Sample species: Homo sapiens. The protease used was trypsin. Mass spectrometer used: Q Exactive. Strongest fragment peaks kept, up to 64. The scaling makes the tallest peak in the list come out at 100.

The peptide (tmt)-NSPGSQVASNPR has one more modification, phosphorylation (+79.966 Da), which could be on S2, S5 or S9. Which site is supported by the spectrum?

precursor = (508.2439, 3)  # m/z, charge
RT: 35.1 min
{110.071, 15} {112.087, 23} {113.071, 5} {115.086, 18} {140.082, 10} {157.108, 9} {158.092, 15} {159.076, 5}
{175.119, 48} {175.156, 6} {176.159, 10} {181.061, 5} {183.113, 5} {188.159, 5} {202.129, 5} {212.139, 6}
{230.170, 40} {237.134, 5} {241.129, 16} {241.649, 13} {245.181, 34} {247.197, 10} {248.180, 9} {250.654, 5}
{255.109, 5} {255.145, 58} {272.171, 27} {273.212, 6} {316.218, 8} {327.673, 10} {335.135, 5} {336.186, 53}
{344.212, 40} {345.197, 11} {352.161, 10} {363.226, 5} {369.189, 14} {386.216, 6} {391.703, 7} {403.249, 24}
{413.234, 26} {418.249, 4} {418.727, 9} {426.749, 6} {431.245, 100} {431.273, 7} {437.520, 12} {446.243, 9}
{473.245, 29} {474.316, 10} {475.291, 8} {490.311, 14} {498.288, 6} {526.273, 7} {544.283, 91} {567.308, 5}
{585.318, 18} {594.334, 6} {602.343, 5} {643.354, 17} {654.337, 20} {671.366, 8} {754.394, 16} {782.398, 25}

What is seen for b2 at 431.245 and b4 at 585.318 fits S5 and does not fit S2. The signal assigned to y4 at 473.245, y5 at 544.283 and y6 at 643.354 is compatible with S5 and not with S9. Position of the modification: S5. Written out: (tmt)-NSPGS(ph)QVASNPR.

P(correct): 0.98
Assignments: 431.245 is b2, 544.283 is y5, 255.145 is y2-NH3, 175.119 is y1, 230.170 is intact tag, 344.212 is b1, 473.245 is y4, 272.171 is y2, 413.234 is b2-H2O, 782.398 is b6-H3PO4, 403.249 is a2, 112.087 is imm. R-NH3, 654.337 is b5-H3PO4, 585.318 is b4, 643.354 is y6, 158.092 is y1-NH3, 369.189 is y3-NH3, 157.108 is y1-H2O, 316.218 is a1, 526.273 is y5-H2O, 386.216 is y3, 567.308 is b4-H2O, 159.076 is int. AS